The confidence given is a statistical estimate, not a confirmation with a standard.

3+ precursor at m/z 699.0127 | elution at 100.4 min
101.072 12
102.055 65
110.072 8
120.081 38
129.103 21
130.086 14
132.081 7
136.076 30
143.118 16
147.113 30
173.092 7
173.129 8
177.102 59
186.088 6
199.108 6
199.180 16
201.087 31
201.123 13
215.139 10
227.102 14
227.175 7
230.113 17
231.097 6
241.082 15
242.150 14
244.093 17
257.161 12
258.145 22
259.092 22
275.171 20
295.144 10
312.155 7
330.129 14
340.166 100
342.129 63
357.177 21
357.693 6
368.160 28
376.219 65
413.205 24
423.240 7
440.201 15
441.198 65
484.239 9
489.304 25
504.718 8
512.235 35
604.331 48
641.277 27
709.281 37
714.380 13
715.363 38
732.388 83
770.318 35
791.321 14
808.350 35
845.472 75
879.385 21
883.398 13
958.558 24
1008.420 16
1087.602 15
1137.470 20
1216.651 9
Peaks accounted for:
a2 340.166
y6 732.388
y7 845.472
y3 376.219
int. PEDV 441.198
immonium E 102.055
int. PED 342.129
a1 177.102
y5 604.331
immonium F 120.081
y6-NH3 715.363
b5 709.281
b6 808.350
int. PEDVA 512.235
int. AE 201.087
y1 147.113
immonium Y 136.076
b2 368.160
int. PEDVAE 641.277
y4 489.304
y8 958.558
int. EE 259.092
y2-NH3 258.145
int. IQD 357.177
y1-H2O 129.103
b7 879.385
b9 1137.470
y2 275.171
int. TQ 230.113
int. QD 244.093
int. LI-CO 199.180
int. EE-H2O 241.082
y9 1087.602
int. PE 227.102
y1-NH3 130.086
int. AEE 330.129
int. IQ 242.150
y6-H2O 714.380
y2-H2O 257.161
immonium Q 101.072
int. IT 215.139
y10 1216.651
int. LI 227.175
y7²⁺ 423.240
int. AE-CO 173.092
y6-H2O²⁺ 357.693
int. PE-CO 199.108
int. EE-CO 231.097
ID: (+57.02)-FYPEDVAEELIQDITQK
Est. probability: 0.45

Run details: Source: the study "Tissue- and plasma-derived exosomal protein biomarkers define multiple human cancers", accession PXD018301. Species in the dataset: Homo sapiens and Mus musculus. Sample details: strain: 4T1 (breast cancer cell line); material: exosomes from cell culture supernatant; extract: sequential ultracentrifugation, tryptic digest. Enzymatic digestion was performed using trypsin. Tandem mass spectra were obtained by HCD.